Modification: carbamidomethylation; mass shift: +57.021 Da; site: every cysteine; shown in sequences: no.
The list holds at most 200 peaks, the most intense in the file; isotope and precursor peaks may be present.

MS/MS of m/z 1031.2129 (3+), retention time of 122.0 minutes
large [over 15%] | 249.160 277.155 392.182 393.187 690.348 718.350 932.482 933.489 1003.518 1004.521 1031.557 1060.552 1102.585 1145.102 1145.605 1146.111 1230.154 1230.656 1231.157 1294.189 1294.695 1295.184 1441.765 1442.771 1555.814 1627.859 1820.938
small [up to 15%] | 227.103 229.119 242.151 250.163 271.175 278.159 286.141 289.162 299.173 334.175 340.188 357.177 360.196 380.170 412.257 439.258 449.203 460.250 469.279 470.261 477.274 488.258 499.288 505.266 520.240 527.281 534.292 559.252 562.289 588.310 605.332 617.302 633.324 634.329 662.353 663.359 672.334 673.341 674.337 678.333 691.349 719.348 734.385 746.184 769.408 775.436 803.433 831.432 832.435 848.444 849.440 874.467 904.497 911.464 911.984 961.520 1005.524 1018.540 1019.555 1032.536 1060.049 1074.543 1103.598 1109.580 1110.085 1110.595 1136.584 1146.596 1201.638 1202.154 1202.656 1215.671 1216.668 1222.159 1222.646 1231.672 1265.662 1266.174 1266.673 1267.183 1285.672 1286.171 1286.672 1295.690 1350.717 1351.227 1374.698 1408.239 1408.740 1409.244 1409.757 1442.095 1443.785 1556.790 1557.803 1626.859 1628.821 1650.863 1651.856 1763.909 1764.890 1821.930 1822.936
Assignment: YLDLGAGIAVNALGHANPELVATLTEQANR, 99%
PTMs: none | Calculated monoisotopic mass: 3090.6098 Da | Mass error: +2.3 ppm | Explained intensity: 83%
Assigned peaks:
289.16: y2
360.20: y3
488.26: y4
617.30: y5
718.35: y6
831.43: y7
932.48: y8
1003.52: y9
1102.59: y10
1215.67: y11
1441.77: y13
1555.81: y14
1626.86: y15
1763.91: y16
1820.94: y17
1060.05: y20^2+
1109.58: y21^2+
1145.10: y22^2+
1201.64: y23^2+
1230.15: y24^2+
1265.66: y25^2+
1294.19: y26^2+
1350.72: y27^2+
1408.24: y28^2+
277.16: b2
392.18: b3
505.27: b4
562.29: b5
633.32: b6
690.35: b7
803.43: b8
874.47: b9
1650.86: b17
769.41: y14-H2O^2+
1136.58: y22-NH3^2+
1285.67: y26-NH3^2+
672.33: b7-H2O
249.16: a2
477.27: a4
534.29: a5
605.33: a6
662.35: a7
775.44: a8
227.10: internal PE
229.12: internal LD
242.15: internal LGA
286.14: internal DLG
299.17: internal NAL
340.19: internal PEL
357.18: internal DLGA
380.17: internal GHAN
439.26: internal PELV
250.16: a2 13C
278.16: b2 13C
393.19: b3 13C
634.33: b6 13C
691.35: b7 13C
719.35: y6 13C
832.44: y7 13C
933.49: y8 13C
1004.52: y9 13C
1005.52: y9 13C2
1060.55: y20^2+ 13C
1103.60: y10 13C
1110.09: y21^2+ 13C
1110.60: y21^2+ 13C2
1145.61: y22^2+ 13C
1146.11: y22^2+ 13C2
1216.67: y11 13C
1230.66: y24^2+ 13C
1231.16: y24^2+ 13C2
1266.17: y25^2+ 13C
1266.67: y25^2+ 13C2
1267.18: y25^2+ 13C3
1286.17: y26-NH3^2+ 13C
1286.67: y26-NH3^2+ 13C2
1294.70: y26^2+ 13C
1351.23: y27^2+ 13C
1408.74: y28^2+ 13C
1409.24: y28^2+ 13C2
1409.76: y28^2+ 13C3
1442.77: y13 13C
1443.79: y13 13C2
1627.86: y15 13C
1651.86: b17 13C
1821.93: y17 13C
1822.94: y17 13C2

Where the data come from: Species: Paracoccus denitrificans PD1222. The sample: strain: PD1222; material: cells; time: mid-exponential phase; extract: SDS lysate, tryptic peptides (SP3). The digest was prepared with trypsin. Instrument | Q Exactive.